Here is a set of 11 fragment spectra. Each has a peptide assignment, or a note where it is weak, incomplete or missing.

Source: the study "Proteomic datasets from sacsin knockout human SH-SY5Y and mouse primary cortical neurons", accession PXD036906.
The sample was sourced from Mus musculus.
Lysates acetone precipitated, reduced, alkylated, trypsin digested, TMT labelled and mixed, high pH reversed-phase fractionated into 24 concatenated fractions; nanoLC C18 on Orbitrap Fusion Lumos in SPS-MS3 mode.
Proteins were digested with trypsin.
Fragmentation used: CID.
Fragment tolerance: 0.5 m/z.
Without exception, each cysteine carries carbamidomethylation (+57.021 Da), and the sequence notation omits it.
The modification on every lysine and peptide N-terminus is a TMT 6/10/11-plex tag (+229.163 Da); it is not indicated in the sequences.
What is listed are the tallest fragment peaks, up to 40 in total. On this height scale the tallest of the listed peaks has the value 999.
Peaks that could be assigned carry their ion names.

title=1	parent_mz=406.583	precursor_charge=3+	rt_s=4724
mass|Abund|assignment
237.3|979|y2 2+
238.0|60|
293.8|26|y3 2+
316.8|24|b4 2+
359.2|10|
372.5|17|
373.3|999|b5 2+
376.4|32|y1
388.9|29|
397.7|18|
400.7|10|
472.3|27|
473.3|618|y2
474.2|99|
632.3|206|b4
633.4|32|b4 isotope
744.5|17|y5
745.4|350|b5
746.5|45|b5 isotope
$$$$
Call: M(ox)PGTLPK
Certainty: 0.75
Lower-ranked matches: M(ox)SPALPK 0.20

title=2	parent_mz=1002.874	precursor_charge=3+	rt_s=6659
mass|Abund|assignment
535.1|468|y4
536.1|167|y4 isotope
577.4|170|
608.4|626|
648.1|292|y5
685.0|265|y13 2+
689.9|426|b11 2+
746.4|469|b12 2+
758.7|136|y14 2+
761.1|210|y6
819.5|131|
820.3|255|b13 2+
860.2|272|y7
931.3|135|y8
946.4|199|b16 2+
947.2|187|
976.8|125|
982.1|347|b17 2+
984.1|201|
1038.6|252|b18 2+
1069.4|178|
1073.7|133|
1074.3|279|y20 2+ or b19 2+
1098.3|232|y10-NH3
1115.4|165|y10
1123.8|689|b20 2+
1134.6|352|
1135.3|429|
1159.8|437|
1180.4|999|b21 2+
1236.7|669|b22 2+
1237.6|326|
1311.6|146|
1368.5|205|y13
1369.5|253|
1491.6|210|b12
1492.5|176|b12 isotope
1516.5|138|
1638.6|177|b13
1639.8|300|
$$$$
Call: VFTPGQGNNAYIFPGVALAVILCEAR
Certainty: 0.90
Cleavages seen: 10 of 25
Order not shown by the fragments: V1-Y11, P14-V16, C23-R26

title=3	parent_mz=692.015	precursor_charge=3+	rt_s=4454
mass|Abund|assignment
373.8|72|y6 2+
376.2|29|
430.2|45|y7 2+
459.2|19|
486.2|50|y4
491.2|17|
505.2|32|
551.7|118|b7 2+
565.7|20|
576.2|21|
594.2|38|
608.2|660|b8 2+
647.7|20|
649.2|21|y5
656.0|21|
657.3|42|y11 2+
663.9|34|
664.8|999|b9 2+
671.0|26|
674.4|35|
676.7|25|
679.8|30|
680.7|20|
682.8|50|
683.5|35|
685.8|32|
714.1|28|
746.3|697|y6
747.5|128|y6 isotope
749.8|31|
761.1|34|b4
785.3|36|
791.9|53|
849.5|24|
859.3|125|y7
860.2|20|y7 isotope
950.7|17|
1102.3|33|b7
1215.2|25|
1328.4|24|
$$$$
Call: NPCCPEDILPYPTIR
Certainty: 0.90
Cleavages seen: 6 of 14
Order not shown by the fragments: N1-C4, P5-D7, P12-R15

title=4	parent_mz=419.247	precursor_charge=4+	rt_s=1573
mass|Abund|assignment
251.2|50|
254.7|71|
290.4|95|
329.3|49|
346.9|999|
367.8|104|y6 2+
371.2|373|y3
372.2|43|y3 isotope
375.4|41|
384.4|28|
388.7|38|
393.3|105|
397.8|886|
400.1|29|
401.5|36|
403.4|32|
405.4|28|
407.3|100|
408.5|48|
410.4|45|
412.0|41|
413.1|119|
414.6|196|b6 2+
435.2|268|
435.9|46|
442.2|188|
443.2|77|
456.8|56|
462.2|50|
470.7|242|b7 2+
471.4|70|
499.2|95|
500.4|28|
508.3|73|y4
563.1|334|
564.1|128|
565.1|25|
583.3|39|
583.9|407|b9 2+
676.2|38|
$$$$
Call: RGTVPSLPEHPVR
Certainty: 0.98
Cleavages seen: 4 of 12
Order not shown by the fragments: R1-S6, P8-E9, P11-R13

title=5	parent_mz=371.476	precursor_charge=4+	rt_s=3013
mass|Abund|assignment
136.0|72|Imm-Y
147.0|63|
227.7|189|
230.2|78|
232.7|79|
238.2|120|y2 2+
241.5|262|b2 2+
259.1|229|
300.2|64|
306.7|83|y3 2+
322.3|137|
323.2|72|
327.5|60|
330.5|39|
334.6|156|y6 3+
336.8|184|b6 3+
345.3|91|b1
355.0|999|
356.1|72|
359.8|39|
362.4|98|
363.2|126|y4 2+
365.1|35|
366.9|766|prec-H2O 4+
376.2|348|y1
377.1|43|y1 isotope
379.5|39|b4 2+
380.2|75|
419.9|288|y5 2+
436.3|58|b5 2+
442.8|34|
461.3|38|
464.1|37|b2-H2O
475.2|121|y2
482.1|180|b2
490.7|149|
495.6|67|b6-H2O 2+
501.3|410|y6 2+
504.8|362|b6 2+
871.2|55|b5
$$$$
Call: DHYLLHVK
Certainty: 0.99
Cleavages seen: 7 of 7
Order not shown by the fragments: none

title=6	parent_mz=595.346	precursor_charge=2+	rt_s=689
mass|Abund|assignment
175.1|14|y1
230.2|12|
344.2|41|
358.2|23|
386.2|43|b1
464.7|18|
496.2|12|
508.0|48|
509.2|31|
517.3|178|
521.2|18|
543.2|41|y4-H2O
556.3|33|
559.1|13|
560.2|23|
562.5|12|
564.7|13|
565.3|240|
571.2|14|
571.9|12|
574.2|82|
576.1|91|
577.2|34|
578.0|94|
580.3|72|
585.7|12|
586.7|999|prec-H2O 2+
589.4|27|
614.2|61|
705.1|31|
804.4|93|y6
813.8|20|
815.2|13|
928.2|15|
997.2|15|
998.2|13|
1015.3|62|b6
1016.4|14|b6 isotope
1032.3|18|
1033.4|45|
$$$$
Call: RWGWLSR
Certainty: 0.45

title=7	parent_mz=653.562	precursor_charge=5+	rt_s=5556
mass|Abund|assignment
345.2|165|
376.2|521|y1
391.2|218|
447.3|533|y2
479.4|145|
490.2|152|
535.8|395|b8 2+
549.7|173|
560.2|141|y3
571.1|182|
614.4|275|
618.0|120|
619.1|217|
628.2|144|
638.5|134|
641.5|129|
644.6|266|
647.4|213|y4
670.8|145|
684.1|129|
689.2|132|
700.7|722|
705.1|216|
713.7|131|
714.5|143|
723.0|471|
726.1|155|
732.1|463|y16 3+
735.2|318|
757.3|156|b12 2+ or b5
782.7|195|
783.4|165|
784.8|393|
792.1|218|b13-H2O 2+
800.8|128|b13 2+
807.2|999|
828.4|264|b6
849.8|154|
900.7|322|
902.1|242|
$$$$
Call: VVSLEAELQDISSQESKDEASLAK
Certainty: 0.90
Cleavages seen: 7 of 23
Order not shown by the fragments: V1-A6, E7-L8, Q9-S13, Q14-A20

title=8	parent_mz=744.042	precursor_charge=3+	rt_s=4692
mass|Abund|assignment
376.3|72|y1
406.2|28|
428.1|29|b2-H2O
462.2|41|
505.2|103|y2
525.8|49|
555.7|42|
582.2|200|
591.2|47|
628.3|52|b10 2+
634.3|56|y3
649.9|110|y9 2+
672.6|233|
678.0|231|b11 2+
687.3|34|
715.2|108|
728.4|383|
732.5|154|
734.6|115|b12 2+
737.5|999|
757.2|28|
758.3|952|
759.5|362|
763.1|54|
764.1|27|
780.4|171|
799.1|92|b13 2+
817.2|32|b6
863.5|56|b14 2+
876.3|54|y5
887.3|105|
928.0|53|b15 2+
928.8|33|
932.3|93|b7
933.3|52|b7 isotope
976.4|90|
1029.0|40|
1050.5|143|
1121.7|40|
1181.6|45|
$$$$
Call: TDGQGEDPPEVLEEEK
Certainty: 0.90
Cleavages seen: 8 of 15
Order not shown by the fragments: T1-E6, P8-E10

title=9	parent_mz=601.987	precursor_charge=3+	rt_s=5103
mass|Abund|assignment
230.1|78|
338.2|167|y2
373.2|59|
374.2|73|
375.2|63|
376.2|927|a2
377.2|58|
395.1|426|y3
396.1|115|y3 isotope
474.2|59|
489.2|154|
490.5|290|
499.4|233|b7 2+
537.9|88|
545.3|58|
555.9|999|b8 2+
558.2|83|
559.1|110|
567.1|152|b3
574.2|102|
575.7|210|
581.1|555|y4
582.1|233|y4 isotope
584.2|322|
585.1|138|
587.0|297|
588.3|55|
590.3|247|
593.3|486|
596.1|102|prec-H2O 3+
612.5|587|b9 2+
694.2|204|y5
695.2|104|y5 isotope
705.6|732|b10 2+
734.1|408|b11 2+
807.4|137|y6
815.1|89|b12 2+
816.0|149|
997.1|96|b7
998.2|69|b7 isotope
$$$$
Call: SSYITSEILWGYR
Certainty: 0.99
Cleavages seen: 7 of 12
Order not shown by the fragments: S1-Y3, I4-E7

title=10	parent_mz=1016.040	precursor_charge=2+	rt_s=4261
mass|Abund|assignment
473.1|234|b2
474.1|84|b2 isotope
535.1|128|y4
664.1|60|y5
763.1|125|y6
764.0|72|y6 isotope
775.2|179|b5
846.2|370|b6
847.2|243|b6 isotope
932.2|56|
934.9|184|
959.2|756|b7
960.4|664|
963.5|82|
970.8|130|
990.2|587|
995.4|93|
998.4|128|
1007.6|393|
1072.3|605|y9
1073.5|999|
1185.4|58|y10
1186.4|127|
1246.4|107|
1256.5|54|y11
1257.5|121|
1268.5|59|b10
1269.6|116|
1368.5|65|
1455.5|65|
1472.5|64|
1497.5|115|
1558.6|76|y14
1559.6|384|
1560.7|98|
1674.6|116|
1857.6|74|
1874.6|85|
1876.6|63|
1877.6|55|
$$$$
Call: QDSSQAIPLVVESCIR
Certainty: 0.90
Cleavages seen: 7 of 15
Order not shown by the fragments: Q1-D2, S3-Q5, P8-V10, S13-R16

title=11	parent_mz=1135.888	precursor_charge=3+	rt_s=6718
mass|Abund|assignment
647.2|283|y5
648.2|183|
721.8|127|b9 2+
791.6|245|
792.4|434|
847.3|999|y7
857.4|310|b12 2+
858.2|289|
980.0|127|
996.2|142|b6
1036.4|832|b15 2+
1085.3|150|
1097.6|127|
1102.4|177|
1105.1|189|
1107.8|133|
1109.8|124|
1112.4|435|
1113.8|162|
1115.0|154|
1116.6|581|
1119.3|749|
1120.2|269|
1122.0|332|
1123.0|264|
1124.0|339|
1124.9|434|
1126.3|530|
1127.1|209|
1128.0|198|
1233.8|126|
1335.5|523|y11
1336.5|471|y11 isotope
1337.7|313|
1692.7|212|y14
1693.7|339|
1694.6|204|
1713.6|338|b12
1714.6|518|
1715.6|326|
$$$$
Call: EQSDFCPWYTGLPFIPYLDSLPNFNR
Certainty: 0.60